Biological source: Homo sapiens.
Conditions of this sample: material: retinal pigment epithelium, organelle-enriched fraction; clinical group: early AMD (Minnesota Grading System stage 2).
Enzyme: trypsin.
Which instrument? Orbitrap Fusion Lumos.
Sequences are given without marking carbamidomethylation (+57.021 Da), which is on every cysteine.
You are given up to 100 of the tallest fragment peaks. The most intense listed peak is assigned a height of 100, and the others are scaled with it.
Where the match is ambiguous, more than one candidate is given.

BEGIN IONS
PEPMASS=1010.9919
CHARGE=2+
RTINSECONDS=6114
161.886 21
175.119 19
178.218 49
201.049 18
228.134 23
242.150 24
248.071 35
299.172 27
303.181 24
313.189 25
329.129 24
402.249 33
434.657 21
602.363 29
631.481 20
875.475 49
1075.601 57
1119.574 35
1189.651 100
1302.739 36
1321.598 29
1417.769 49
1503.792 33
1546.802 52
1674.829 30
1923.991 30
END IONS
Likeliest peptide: CSVQEDINSLCLTVVQR (99%)
PTMs: only the fixed ones; Molecular formula: C82H141N25O30S2; Calculated mass: 2019.9718 Da; Precursor mass error: -1.2 ppm; Share of listed intensity explained: 63%; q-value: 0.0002; Protein's organism: Homo sapiens; Cleavage: one end was not made by the enzyme; Residues whose order the peaks leave open: C1-S2, S9-L10, C11-L12, T13-V14
Identified fragments: y1 (175.119), int(VQ) (228.134), b2 (248.071), y2 (303.181), b3-H2O (329.129), y3 (402.249), y5 (602.363), y7 (875.475), y9 (1075.601), y10 (1189.651), y11 (1302.739), y12 (1417.769), y13 (1546.802), y14 (1674.829)